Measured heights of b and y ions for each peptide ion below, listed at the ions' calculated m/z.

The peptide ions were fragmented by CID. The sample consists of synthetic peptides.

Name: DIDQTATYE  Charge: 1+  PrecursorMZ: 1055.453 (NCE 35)
908.400,1.00 b8
745.336,0.33 b7
644.289,0.19 b6
573.251,0.09 b5
827.342,0.06 y7
584.256,0.05 y5
712.315,0.03 y6
472.204,0.01 b4
483.209,0.01 y4
344.145,0.01 b3
412.171,0.01 y3
311.124,0.01 y2
940.426,0.01 y8

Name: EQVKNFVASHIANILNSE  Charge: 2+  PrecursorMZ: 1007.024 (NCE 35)
889.981,1.00 b16^2+
1168.596,0.98 y11
1253.664,0.96 b11
933.497,0.83 b17^2+
832.960,0.77 b15^2+
1097.559,0.74 y10
776.418,0.74 b14^2+
1551.828,0.71 b14
1324.701,0.61 b12
1267.664,0.35 y12
1528.775,0.34 y14
1438.744,0.33 b13
828.939,0.33 y15^2+
1140.580,0.33 b10
916.489,0.32 b8
845.452,0.31 b7
719.875,0.29 b13^2+
760.384,0.28 y7
1414.733,0.22 y13
873.468,0.21 y8
462.219,0.20 y4
746.383,0.19 b6
689.346,0.18 y6
1664.912,0.16 b15
878.473,0.15 y16^2+
575.304,0.14 y5
942.502,0.12 y17^2+
1656.870,0.10 y15
599.315,0.09 b5
1010.527,0.08 y9
662.854,0.07 b12^2+
349.135,0.06 y3
549.283,0.05 y10^2+
627.336,0.05 b11^2+
357.177,0.04 b3
1755.939,0.03 y16
634.336,0.03 y12^2+
570.793,0.02 b10^2+
485.272,0.02 b4
502.264,0.01 b9^2+
1778.955,0.01 b16

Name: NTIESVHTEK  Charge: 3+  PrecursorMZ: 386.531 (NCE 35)
471.748,1.00 y8^2+
415.206,0.19 y7^2+
514.262,0.17 y4
216.098,0.14 b2
522.272,0.10 y9^2+
506.241,0.10 b9^2+
377.203,0.07 y3
257.635,0.06 y4^2+
350.685,0.05 y6^2+
329.182,0.04 b3
458.225,0.04 b4
147.113,0.04 y1
700.362,0.01 y6
189.105,0.01 y3^2+
391.196,0.01 b7^2+
545.257,0.01 b5
613.330,0.01 y5
644.325,0.01 b6
276.155,0.01 y2
829.405,0.01 y7
882.432,0.01 b8
781.384,0.01 b7

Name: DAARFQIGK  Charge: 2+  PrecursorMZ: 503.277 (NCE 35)
445.764,1.00 y8^2+
802.421,0.42 b7
689.337,0.25 b6
859.442,0.23 b8
204.134,0.19 y2
317.218,0.11 y3
410.245,0.08 y7^2+
414.210,0.07 b4
592.345,0.06 y5
187.071,0.06 b2
819.484,0.03 y7
345.172,0.03 b6^2+
561.278,0.03 b5
401.714,0.02 b7^2+
748.446,0.02 y6
374.727,0.02 y6^2+
147.113,0.02 y1
445.277,0.01 y4
430.225,0.01 b8^2+
258.108,0.01 b3
281.143,0.01 b5^2+
223.142,0.01 y4^2+

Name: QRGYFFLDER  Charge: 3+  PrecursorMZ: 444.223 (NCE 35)
532.273,1.00 y4
419.188,0.99 y3
400.198,0.92 b6^2+
340.174,0.55 y5^2+
652.320,0.38 b5
456.740,0.34 b7^2+
266.640,0.32 y4^2+
679.341,0.30 y5
304.162,0.27 y2
799.389,0.25 b6
326.664,0.24 b5^2+
514.253,0.23 b8^2+
505.252,0.17 b4
413.708,0.08 y6^2+
523.751,0.02 y8^2+
175.119,0.02 y1
578.775,0.01 b9^2+
826.409,0.01 y6
253.130,0.01 b4^2+
285.167,0.01 b2
342.188,0.01 b3
210.098,0.01 y3^2+
912.473,0.01 b7
143.087,0.01 b2^2+
152.584,0.01 y2^2+
495.240,0.01 y7^2+

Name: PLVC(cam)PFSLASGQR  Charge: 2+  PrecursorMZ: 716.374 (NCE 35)
962.505,1.00 y9
1122.536,0.45 y10
470.243,0.21 b4
1221.604,0.21 y11
561.772,0.16 y10^2+
310.213,0.12 b3
518.268,0.10 y5
447.231,0.09 y4
211.144,0.07 b2
631.352,0.06 y6
865.453,0.05 y8
611.306,0.04 y11^2+
985.518,0.04 b9
481.756,0.04 y9^2+
360.199,0.03 y3
914.480,0.03 b8
801.396,0.02 b7
667.848,0.02 y12^2+
567.296,0.01 b5
1072.550,0.01 b10
1334.688,0.01 y12
1257.630,0.01 b12
303.178,0.01 y2
1129.571,0.01 b11
718.384,0.01 y7
433.230,0.01 y8^2+
316.180,0.01 y6^2+

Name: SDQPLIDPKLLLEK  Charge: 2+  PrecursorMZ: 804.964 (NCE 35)
840.555,1.00 y7
639.905,0.94 y11^2+
955.582,0.41 y8
1278.803,0.36 y11
769.373,0.28 b7
703.935,0.22 y12^2+
1068.666,0.21 y9
654.346,0.19 b6
761.448,0.15 y13^2+
541.262,0.09 b5
731.911,0.09 b13^2+
610.848,0.08 b11^2+
1181.750,0.07 y10
502.324,0.06 y4
389.239,0.06 y3
743.503,0.05 y6
1462.815,0.05 b13
1333.773,0.05 b12
1220.688,0.04 b11
615.408,0.04 y5
331.125,0.04 b3
667.390,0.04 b12^2+
1107.604,0.03 b10
591.379,0.03 y10^2+
534.837,0.03 y9^2+
428.178,0.03 b4
276.155,0.02 y2
478.295,0.02 y8^2+
554.306,0.01 b10^2+
866.425,0.01 b8
1521.889,0.01 y13

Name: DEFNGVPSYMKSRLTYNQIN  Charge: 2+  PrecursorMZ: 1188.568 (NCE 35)
1131.055,1.00 y19^2+
1714.858,0.82 y14
1065.999,0.37 b18^2+
1066.533,0.29 y18^2+
857.933,0.28 y14^2+
1122.541,0.21 b19^2+
563.210,0.14 b5
662.278,0.13 b6
935.978,0.11 y16^2+
1001.970,0.06 b17^2+
1367.710,0.06 y11
1108.575,0.06 y9
1009.426,0.05 b9
863.417,0.05 b15^2+
1617.805,0.04 y13
944.949,0.03 b16^2+
1530.773,0.03 y12
1140.467,0.03 b10
488.246,0.03 y4
392.145,0.03 b3
907.467,0.03 y15^2+
1725.827,0.02 b15
374.203,0.02 y3
1268.562,0.02 b11
506.188,0.02 b4
1870.948,0.02 y16
809.406,0.02 y13^2+
846.363,0.02 b8
752.357,0.01 y6
765.890,0.01 y12^2+
1624.779,0.01 b14
1813.927,0.01 y15
759.331,0.01 b7
1511.695,0.01 b13
684.359,0.01 y11^2+
1888.890,0.01 b16
756.351,0.01 b13^2+
1355.594,0.01 b12
1984.991,0.01 y17
1236.670,0.01 y10
678.300,0.01 b12^2+

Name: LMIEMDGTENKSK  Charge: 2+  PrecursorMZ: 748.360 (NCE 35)
626.298,1.00 y11^2+
763.394,0.90 y7
1009.462,0.64 y9
878.421,0.51 y8
1138.505,0.51 y10
691.818,0.35 y12^2+
1251.589,0.34 y11
733.326,0.31 b6
245.132,0.18 b2
505.235,0.16 y9^2+
487.258,0.13 b4
476.283,0.13 y4
569.756,0.12 y10^2+
1349.608,0.11 b12
706.373,0.09 y6
618.299,0.08 b5
358.216,0.08 b3
605.325,0.08 y5
1262.576,0.07 b11
234.145,0.06 y2
1020.438,0.04 b9
1134.481,0.04 b10
362.240,0.04 y3
891.395,0.03 b8
382.201,0.02 y7^2+
790.347,0.02 b7
631.791,0.01 b11^2+
675.307,0.01 b12^2+
439.714,0.01 y8^2+
1382.629,0.01 y12

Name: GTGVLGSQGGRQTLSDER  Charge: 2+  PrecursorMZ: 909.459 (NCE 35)
1514.756,1.00 b16
304.162,0.40 y2
1643.798,0.10 b17
830.424,0.06 y16^2+
970.506,0.04 b11
848.411,0.04 y7
1312.697,0.04 b14
720.352,0.03 y6
1399.729,0.02 b15
506.221,0.02 y4
1098.565,0.02 b12
752.379,0.02 y14^2+
619.305,0.02 y5
1199.613,0.02 b13
695.837,0.02 y13^2+
667.326,0.01 y12^2+
419.188,0.01 y3
1118.555,0.01 y10
880.948,0.01 y17^2+
623.810,0.01 y11^2+
801.913,0.01 y15^2+
822.403,0.01 b17^2+
757.384,0.01 b9
757.882,0.01 b16^2+
700.362,0.01 b8
700.368,0.01 b15^2+
428.250,0.01 b5
1390.667,0.01 y13
1004.512,0.01 y8
315.166,0.01 b4
814.405,0.01 b10
559.781,0.01 y10^2+
572.304,0.01 b7
1061.533,0.01 y9
600.310,0.01 b13^2+
1503.751,0.01 y14
531.270,0.01 y9^2+
485.272,0.01 b6
485.757,0.01 b11^2+
1246.613,0.01 y11
1333.646,0.01 y12
549.786,0.01 b12^2+
1602.819,0.01 y15

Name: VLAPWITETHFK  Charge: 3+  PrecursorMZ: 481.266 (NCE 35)
615.319,1.00 y10^2+
671.861,0.19 y11^2+
579.801,0.17 y9^2+
213.160,0.11 b2
284.197,0.03 b3
762.378,0.02 y6
532.288,0.01 y4
294.181,0.01 y2
567.329,0.01 b5
531.274,0.01 y8^2+
574.809,0.01 b10^2+
661.330,0.01 y5
438.235,0.01 y7^2+
680.413,0.01 b6
147.113,0.01 y1
875.462,0.01 y7
431.240,0.01 y3
331.169,0.01 y5^2+
1061.542,0.01 y8
381.250,0.01 b4
1158.594,0.01 y9
781.461,0.01 b7
910.503,0.01 b8

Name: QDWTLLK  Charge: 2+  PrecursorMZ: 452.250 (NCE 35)
373.281,1.00 y3
260.197,0.85 y2
474.329,0.79 y4
660.408,0.46 y5
330.708,0.35 y5^2+
147.113,0.31 y1
244.093,0.11 b2
757.388,0.09 b6
775.435,0.09 y6
430.172,0.04 b3
644.304,0.04 b5
388.221,0.03 y6^2+
531.220,0.02 b4